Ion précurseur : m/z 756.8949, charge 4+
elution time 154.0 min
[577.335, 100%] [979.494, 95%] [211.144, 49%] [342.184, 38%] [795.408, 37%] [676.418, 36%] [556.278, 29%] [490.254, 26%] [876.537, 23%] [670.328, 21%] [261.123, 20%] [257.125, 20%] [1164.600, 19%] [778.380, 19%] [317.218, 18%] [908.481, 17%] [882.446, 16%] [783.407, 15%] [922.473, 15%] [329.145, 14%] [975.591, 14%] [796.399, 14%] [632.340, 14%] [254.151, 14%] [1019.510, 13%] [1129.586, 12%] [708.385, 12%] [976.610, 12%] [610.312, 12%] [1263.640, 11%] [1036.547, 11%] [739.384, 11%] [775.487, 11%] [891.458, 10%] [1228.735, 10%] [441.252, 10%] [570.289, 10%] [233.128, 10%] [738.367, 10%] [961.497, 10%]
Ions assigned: no ion series assigned
Candidate sequences: no reliable match
Precursor neutral mass: 3023.550 Da

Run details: Organism(s): Cupriavidus metallidurans CH34. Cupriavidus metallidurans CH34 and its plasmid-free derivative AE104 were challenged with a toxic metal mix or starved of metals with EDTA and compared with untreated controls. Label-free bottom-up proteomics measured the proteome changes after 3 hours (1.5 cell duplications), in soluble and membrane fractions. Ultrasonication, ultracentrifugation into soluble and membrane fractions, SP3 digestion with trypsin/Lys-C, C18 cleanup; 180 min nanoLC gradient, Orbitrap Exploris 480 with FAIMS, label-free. Conditions of this sample: medium: Tris-buffered mineral salt medium with sodium gluconate. Cleaved with trypsin. Acquisition details: instrument Orbitrap Exploris 480, fragmentation HCD.